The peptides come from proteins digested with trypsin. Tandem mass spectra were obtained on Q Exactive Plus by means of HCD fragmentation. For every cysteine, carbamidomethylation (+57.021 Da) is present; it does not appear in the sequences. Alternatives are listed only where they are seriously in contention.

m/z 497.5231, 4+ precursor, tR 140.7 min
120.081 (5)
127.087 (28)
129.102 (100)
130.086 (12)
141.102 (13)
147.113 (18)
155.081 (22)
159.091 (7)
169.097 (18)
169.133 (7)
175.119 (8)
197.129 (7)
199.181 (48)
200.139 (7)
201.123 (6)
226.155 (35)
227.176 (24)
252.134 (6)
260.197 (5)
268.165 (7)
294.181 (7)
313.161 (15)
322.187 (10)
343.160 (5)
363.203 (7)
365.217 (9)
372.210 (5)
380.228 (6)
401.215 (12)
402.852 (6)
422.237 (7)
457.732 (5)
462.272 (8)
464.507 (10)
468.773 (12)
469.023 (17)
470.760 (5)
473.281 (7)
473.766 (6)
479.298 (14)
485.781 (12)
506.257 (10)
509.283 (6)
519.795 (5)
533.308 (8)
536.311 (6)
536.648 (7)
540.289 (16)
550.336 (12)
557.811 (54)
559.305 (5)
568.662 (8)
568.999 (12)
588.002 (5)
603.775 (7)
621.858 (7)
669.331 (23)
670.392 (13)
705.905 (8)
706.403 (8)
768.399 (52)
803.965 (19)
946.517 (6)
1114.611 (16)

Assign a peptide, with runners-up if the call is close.
KGPPVAPKPAWFRQS(ph)LK
Confidence: 0.99
Alternatives: none found

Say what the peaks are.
{"y1": 147.11, "y2": 260.20, "b4": 380.23, "b5": 479.30, "b6": 550.34, "y1-H2O": 129.10, "y1-NH3": 130.09, "y7-H3PO4": 946.52, "y7-H3PO4 2+": 473.77, "y8-H3PO4 2+": 509.28, "y9-H3PO4": 1114.61, "y9-H3PO4 2+": 557.81, "y10-H3PO4 2+": 621.86, "y11-H3PO4 2+": 670.39, "y12-H3PO4 2+": 705.91, "y14-H3PO4 2+": 803.97, "b2-NH3": 169.10, "b4-NH3": 363.20, "b5-NH3": 462.27, "b6-NH3": 533.31, "internal GPP": 252.13, "internal PVA": 268.17, "internal PPV": 294.18, "internal PPVA": 365.22, "immonium F": 120.08, "immonium W": 159.09, "y12-H3PO4 2+ 13C": 706.40}

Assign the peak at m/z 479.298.
The peak at m/z 479.298 is assigned to b5, which represents the first 5 residues (KGPPV), charge 1+.

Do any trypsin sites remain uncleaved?
Yes, 2; the enzyme did not cut after K1 and R13.